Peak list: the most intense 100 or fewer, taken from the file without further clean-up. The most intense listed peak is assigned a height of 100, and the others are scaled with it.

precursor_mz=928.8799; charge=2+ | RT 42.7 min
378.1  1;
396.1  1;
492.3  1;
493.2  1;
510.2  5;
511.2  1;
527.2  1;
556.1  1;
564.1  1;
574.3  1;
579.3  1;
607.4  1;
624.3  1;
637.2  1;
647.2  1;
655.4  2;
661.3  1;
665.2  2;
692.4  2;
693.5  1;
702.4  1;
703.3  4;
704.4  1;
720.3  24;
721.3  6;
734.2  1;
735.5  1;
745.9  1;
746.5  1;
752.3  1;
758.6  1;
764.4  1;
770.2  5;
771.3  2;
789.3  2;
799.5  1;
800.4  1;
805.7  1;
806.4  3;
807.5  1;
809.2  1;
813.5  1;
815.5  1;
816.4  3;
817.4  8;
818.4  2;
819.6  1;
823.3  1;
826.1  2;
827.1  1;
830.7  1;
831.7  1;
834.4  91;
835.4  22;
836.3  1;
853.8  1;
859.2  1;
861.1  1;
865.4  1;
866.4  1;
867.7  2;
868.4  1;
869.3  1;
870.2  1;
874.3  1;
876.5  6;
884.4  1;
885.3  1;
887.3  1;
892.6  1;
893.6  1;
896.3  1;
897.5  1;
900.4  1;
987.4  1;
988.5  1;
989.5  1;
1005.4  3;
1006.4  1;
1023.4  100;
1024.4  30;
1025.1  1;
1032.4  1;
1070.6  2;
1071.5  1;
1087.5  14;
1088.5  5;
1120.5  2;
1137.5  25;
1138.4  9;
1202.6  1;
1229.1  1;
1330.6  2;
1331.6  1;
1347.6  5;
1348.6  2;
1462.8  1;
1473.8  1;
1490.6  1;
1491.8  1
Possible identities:
1. HEENPINPGVDQC[Carbamidomethyl]C[Carbamidomethyl]TS	99%
Molecular formula: C73H113N23O30S2; Calculated monoisotopic mass: 1855.7465 Da; Precursor error: -0.7 ppm; Intensity explained: 87%; Cleavages seen: 6 of 15; Cleavage: one end was not made by the enzyme; Residues whose order the peaks leave open: H1-N4, P5-I6, P8-V10, D11-Q12, C13-T15
Assigned peaks:
* 770.2 = y6
* 1023.4 = y9 +PGV
* 1137.5 = y10 +N
* 1347.6 = y12 +PI
* 510.2 = b4
* 720.3 = b6 +PI
* 834.4 = b7 +N
* 1087.5 = b10 +PGV
* 1330.6 = b12 +DQ
* 876.5 = b15 2+ +C[Carbamidomethyl]C[Carbamidomethyl]T
* 1005.4 = y9-H2O
* 703.3 = b6-NH3
* 816.4 = b7-H2O
* 817.4 = b7-NH3
* 1070.6 = b10-NH3
* 692.4 = a6
* 806.4 = a7
* 511.2 = b4 13C
* 704.4 = b6-NH3 13C
* 721.3 = b6 13C
* 771.3 = y6 13C
* 818.4 = b7-NH3 13C
* 835.4 = b7 13C
* 1024.4 = y9 13C
* 1071.5 = b10-NH3 13C
* 1088.5 = b10 13C
* 1138.4 = y10 13C
* 1331.6 = b12 13C
* 1348.6 = y12 13C

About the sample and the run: The enzyme used for digestion was trypsin. Instrument = LTQ Orbitrap Velos; fragmentation = CID. Expect fragment mass errors of up to 0.5 m/z.